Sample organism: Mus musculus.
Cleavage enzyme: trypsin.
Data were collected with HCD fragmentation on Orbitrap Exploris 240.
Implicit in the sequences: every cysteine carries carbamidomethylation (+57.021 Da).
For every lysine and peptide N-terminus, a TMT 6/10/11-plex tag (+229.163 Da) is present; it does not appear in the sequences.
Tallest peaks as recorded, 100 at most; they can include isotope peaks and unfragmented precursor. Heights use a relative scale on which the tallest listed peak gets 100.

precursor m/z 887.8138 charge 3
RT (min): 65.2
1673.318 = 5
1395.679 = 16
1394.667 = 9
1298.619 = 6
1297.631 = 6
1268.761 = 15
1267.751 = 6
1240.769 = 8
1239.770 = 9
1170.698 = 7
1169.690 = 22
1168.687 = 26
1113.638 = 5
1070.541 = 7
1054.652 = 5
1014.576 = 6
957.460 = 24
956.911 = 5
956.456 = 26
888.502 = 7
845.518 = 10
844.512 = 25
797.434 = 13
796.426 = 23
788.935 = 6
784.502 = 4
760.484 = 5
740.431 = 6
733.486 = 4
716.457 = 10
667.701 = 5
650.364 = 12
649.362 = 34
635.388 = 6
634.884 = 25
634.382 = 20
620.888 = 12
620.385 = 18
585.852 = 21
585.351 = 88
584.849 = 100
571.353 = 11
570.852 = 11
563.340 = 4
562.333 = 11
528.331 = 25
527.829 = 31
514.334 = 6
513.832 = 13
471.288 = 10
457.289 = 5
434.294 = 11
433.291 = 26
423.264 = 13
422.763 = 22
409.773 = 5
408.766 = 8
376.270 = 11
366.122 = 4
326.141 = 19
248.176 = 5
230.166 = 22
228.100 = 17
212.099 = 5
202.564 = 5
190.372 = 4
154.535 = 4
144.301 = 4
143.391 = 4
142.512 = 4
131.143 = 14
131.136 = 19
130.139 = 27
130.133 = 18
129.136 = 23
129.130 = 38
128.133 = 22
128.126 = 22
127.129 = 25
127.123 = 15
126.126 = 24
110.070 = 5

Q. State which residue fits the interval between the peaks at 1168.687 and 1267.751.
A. The separation is 99.064, consistent with valine (V) at residue mass 99.068.

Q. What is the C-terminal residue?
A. Lysine, symbol K.

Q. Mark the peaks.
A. {"126.13": "tag reporter", "127.12": "tag reporter", "127.13": "tag reporter", "128.13": "tag reporter", "128.13": "tag reporter", "129.13": "tag reporter", "129.14": "tag reporter", "130.13": "tag reporter", "130.14": "tag reporter", "131.14": "tag reporter", "131.14": "tag reporter", "212.10": "PN internal", "230.17": "whole tag", "326.14": "PNN internal", "376.27": "y1", "422.76": "b3(2+)", "423.26": "b3(2+) M+1", "433.29": "y2", "434.29": "y2 M+1", "471.29": "b4(2+)", "527.83": "b5(2+)", "528.33": "b5(2+) M+1", "562.33": "y3", "563.34": "y3 M+1", "584.85": "b6(2+)", "585.35": "b6(2+) M+1", "585.85": "b6(2+) M+2", "634.38": "b7(2+)", "634.88": "b7(2+) M+1", "635.39": "b7(2+) M+2", "649.36": "y4", "650.36": "y4 M+1", "716.46": "b2", "796.43": "y5", "797.43": "y5 M+1", "844.51": "b3", "845.52": "b3 M+1", "956.46": "y6", "957.46": "y6 M+1", "1054.65": "b5", "1168.69": "b6", "1169.69": "b6 M+1", "1170.70": "b6 M+2", "1239.77": "a7", "1240.77": "a7 M+1", "1267.75": "b7", "1297.63": "y9", "1394.67": "y10"}

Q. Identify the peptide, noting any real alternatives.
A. EKQPLNVPNNLCFSEGK [0.99]

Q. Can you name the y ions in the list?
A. y1, y2, y3, y4, y5, y6, y9 and y10.